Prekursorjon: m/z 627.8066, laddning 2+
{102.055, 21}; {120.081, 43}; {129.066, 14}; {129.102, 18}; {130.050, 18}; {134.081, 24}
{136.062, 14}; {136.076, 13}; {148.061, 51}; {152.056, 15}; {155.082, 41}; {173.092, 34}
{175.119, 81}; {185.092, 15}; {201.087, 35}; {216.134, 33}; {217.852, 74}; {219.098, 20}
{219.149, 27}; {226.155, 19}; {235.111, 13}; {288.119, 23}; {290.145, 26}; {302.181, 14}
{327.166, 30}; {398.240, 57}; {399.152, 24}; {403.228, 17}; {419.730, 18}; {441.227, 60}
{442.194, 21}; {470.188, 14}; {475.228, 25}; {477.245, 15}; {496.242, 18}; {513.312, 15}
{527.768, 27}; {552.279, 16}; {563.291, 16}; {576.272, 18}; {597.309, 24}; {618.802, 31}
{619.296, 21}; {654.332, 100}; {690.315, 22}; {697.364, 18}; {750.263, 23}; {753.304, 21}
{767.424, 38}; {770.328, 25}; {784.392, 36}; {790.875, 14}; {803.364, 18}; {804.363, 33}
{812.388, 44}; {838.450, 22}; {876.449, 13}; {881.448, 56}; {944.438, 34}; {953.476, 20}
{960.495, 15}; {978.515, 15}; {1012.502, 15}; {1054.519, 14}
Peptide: EATDAIGH(+57.02)LDR - fairly high
Modifications: carbamidomethylation on H8 | Chemical formula: C51H83N17O20 | Theoretical neutral mass: 1253.6000 Da | Matched intensity: 36% | Cleavages seen: 10 of 10 | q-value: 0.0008
Fragment ions: 102.06 (a1), 173.09 (a2), 175.12 (y1), 201.09 (b2), 288.12 (int. ATD), 290.15 (y2), 399.15 (b4-H2O), 403.23 (y3), 419.73 (y7 2+), 470.19 (b5-H2O), 477.25 (y8 2+), 527.77 (y9 2+), 563.29 (y10 2+), 597.31 (y4), 618.80 (precursor-H2O 2+), 619.30 (precursor-NH3 2+), 654.33 (y5), 767.42 (y6), 838.45 (y7), 953.48 (y8), 1054.52 (y9)

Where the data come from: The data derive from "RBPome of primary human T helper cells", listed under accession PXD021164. Origin (species): Homo sapiens. The study maps RNA-binding proteins (the RBPome) of primary T helper cells by UV crosslinking followed by oligo-dT RNA interactome capture and orthogonal organic phase separation. This human RNA interactome capture subset compares UV-crosslinked with non-crosslinked CD4+ T cell blasts cultured under TH0 conditions from separate donors, plus one induced regulatory T cell sample. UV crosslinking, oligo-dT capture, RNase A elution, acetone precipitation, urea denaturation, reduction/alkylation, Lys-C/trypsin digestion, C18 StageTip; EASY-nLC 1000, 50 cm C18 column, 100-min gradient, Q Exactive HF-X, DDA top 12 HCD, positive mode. Experimental condition: material: induced regulatory CD4+ T cells; treatment: UV crosslinking; extract: oligo-dT RNA interactome capture eluate, RNase treated. Cleavage enzyme: trypsin. Peptide fragmentation: HCD.